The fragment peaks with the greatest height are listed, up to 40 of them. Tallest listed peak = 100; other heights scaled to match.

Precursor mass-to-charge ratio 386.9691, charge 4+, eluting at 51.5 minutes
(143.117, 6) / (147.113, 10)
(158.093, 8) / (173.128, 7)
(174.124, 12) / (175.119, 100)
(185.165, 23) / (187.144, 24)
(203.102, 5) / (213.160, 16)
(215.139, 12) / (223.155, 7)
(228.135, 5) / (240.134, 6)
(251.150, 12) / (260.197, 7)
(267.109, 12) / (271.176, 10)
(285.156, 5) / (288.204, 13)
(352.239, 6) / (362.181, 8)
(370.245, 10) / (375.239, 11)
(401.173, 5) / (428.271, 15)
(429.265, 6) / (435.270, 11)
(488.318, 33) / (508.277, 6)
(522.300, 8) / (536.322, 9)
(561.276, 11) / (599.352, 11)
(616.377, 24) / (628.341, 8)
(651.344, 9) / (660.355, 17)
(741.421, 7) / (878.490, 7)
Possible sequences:
1) TTLTLHHLSSGHLK (confidence 0.90)
Monoisotopic mass: 1543.8471 Da
Precursor mass error: +0.1 ppm
Bonds covered: 7 of 13
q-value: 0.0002
Source protein: ER membrane protein complex subunit 1 (Emc1, A0A8I5ZYA8)
Fragment assignments: y1 (147.113) | b2 (203.102) | y2 (260.197) | y9²⁺ (508.277) | y6 (628.341) | y7 (741.421) | y8 (878.490)

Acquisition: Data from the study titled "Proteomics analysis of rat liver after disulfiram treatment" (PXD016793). Source species: Rattus norvegicus. Sample conditions: strain: Sprague-Dawley; material: liver; treatment: none (standard diet alone); dose: 0 mg/kg body weight; medium: standard diet; time: 12 weeks. The digest was prepared with trypsin. Setup: Q Exactive, HCD.